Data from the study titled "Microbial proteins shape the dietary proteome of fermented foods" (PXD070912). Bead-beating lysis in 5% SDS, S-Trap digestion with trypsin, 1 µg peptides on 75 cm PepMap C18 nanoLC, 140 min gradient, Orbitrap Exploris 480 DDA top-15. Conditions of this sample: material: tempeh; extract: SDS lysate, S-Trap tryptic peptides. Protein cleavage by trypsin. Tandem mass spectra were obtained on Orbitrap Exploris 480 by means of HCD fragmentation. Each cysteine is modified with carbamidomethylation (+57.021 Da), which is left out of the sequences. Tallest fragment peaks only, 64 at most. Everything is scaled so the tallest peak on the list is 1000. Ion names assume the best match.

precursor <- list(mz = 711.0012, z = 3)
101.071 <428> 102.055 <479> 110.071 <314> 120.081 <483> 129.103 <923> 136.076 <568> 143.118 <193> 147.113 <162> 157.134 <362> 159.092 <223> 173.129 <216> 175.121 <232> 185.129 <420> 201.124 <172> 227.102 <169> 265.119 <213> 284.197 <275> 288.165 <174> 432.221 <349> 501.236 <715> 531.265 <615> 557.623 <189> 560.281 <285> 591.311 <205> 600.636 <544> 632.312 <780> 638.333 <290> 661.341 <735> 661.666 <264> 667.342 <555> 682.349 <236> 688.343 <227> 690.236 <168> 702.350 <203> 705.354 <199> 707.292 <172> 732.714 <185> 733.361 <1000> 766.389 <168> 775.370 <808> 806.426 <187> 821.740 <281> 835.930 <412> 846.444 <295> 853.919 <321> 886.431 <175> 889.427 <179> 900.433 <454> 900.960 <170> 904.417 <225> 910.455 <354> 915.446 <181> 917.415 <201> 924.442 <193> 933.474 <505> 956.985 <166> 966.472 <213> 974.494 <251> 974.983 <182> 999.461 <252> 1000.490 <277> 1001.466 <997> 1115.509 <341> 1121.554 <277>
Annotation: 175.121 = y1 +R; 288.165 = y2 +P(+15.99); 432.221 = y4 +GS; 560.281 = y5 +Q; 688.343 = y6 +Q; 775.370 = y7 +S; 904.417 = y8 +E; 1001.466 = y9 +P; 501.236 = y9++; 1115.509 = y10 +N; 917.415 = b8; 999.461 = b9-NH3; 265.119 = a2; 889.427 = a8; 101.071 = imm Q; 102.055 = imm E; 136.076 = imm Y; 159.092 = imm W
Rank 1: YEGNWGPLVNPESQQGSP(+15.99)R
Reliability: strong, 90%
Mods: oxidation on P18 | Chemical formula: C92H135N27O32 | Mass error: +2.4 ppm | Bonds covered: 10 of 18 | Measured neutral mass: 2129.982 Da | Residues whose order the peaks leave open: Y1-L8, G16-S17